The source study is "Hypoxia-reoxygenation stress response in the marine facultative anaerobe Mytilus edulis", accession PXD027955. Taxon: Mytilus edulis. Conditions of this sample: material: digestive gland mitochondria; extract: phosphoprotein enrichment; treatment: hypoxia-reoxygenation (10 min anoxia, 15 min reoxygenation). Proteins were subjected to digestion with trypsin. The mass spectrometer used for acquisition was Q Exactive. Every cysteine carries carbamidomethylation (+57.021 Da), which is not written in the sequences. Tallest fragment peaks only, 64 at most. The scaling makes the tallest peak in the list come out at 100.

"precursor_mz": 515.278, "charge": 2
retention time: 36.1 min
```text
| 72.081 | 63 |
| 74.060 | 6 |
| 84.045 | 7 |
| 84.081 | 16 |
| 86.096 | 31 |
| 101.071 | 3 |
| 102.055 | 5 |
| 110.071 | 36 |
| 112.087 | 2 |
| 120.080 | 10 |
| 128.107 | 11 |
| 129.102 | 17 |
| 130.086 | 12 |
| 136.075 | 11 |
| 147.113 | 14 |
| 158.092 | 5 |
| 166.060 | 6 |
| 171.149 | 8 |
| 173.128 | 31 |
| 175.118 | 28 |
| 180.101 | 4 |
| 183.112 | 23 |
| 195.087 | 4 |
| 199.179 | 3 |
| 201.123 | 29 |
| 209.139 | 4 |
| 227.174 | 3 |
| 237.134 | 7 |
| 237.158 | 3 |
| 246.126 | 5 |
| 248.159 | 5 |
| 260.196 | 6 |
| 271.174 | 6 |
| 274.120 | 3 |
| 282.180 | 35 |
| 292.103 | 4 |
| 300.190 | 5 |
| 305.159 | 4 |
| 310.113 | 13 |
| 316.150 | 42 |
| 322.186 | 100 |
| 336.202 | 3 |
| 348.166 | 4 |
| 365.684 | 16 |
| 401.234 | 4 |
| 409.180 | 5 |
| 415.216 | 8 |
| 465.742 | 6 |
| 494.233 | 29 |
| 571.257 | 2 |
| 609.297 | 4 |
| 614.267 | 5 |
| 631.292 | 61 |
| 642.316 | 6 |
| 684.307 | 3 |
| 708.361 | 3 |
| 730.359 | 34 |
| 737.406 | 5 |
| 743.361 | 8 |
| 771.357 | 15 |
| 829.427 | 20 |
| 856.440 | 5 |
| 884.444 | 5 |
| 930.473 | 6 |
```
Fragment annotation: 175.118 y1+ +R, 322.186 y2+ +F, 494.233 y4+ +GD, 631.292 y5+ +H, 316.150 y5++, 730.359 y6+ +V, 365.684 y6++, 829.427 y7+ +V, 415.216 y7++, 930.473 y8+ +T, 465.742 y8++, 201.123 b2+ +VT, 300.190 b3+ +V, 708.361 b7+, 158.092 y1-NH3+, 305.159 y2-NH3+, 614.267 y5-NH3+, 183.112 b2-H2O+, 282.180 b3-H2O+, 173.128 a2+, 195.087 int HG, 209.139 int VH-CO, 237.134 int VH, 310.113 int HGD, 336.202 int VVH, 409.180 int VHGD, 72.081 imm V, 74.060 imm T, 110.071 imm H, 112.087 imm R-NH3, 120.080 imm F
Match: VTVVHGDFR
Match confidence: almost certain
Other candidates: none in contention
Chemical formula: C46H72N14O13; Theoretical neutral mass: 1028.5403 Da; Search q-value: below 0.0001; Residues whose order the peaks leave open: G6-D7